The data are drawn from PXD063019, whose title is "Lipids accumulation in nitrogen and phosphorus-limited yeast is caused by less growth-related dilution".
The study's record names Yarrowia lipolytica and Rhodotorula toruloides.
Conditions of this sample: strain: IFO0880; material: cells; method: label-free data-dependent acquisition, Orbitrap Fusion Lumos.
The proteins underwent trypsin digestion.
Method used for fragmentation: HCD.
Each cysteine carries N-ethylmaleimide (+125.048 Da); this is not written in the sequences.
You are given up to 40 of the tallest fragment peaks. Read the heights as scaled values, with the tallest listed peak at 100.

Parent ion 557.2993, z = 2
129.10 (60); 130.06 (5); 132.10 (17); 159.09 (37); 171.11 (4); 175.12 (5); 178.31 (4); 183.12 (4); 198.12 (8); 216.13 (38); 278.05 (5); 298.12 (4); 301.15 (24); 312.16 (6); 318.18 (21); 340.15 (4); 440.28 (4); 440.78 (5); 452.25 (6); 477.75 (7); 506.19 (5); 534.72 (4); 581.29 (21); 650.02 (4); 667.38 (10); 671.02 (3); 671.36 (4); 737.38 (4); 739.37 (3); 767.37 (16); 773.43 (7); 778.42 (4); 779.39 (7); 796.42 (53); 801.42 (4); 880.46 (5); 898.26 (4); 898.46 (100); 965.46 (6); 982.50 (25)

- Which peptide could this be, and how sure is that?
  SKPPGTVEWL, probability 99%

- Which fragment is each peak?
  y1	132.10
imm(W)	159.09
b2-H2O	198.12
b2	216.13
y2	318.18
internal-PPGTV	452.25
internal-PPGTVE	581.29
b7	667.38
b8-NH3	779.39
b8	796.42
y7	801.42
y8-H2O	880.46
y8	898.46
b9-NH3	965.46
b9	982.50